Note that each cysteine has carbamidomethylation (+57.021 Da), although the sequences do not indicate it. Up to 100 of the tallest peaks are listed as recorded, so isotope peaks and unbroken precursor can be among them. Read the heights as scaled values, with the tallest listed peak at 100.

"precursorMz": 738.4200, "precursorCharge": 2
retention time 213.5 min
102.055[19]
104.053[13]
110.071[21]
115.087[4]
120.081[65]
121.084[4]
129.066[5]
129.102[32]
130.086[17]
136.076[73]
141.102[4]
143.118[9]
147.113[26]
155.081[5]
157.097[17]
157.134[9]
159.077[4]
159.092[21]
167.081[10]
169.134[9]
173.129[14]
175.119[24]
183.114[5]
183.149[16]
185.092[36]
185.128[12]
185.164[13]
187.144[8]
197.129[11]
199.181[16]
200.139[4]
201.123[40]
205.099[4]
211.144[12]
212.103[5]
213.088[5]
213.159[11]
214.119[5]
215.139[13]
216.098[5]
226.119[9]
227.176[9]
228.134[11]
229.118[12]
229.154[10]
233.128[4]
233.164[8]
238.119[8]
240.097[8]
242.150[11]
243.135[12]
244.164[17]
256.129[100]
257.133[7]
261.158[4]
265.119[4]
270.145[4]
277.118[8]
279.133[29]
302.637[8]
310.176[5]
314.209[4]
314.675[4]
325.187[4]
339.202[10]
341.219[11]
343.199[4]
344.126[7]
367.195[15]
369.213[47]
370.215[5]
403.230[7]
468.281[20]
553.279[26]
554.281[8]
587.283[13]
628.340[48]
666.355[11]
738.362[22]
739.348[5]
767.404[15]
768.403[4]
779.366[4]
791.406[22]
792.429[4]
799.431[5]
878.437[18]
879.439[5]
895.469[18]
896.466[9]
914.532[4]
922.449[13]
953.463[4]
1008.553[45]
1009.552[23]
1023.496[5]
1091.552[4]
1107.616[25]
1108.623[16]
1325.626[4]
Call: (+42.01)-AAALVLQTIWGYK [very high, 99%]
Chemical formula: C71H110N16O18 | Calculated monoisotopic mass: 1474.8184 Da | Share of listed intensity explained: 54% | Bonds covered: 11 of 12 | Protein's organism: Homo sapiens | Order taken from the database: A1-A2
Peak annotations:
| m/z | ion |
|---|---|
| 147.113 | y1+ |
| 310.176 | y2+ |
| 367.195 | y3+ |
| 553.279 | y4+ |
| 666.355 | y5+ |
| 767.404 | y6+ |
| 895.469 | y7+ |
| 1008.553 | y8+ |
| 1107.616 | y9+ |
| 185.092 | b2+ |
| 256.129 | b3+ |
| 369.213 | b4+ |
| 468.281 | b5+ |
| 129.102 | y1-H2O+ |
| 130.086 | y1-NH3+ |
| 878.437 | y7-NH3+ |
| 167.081 | b2-H2O+ |
| 238.119 | b3-H2O+ |
| 157.097 | a2+ |
| 228.134 | a3+ |
| 341.219 | a4+ |
| 157.134 | int(AL-CO) |
| 185.128 | int(AL) |
| 185.164 | int(LV-CO) |
| 187.144 | int(TI-CO) |
| 197.129 | int(TI-H2O) |
| 213.159 | int(LV) |
| 215.139 | int(TI) |
| 242.150 | int(LQ) |
| 325.187 | int(LQT-H2O) |
| 343.199 | int(LQT) |
| 136.076 | Imm-Y |
| 159.092 | Imm-W |
| 257.133 | b3+ iso1 |
| 370.215 | b4+ iso1 |
| 554.281 | y4+ iso1 |
| 768.403 | y6+ iso1 |
| 879.439 | y7-NH3+ iso1 |
| 896.466 | y7+ iso1 |
| 1009.552 | y8+ iso1 |
| 1108.623 | y9+ iso1 |

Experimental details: The biological material was derived from Homo sapiens. Protease: trypsin. Acquired with HCD fragmentation.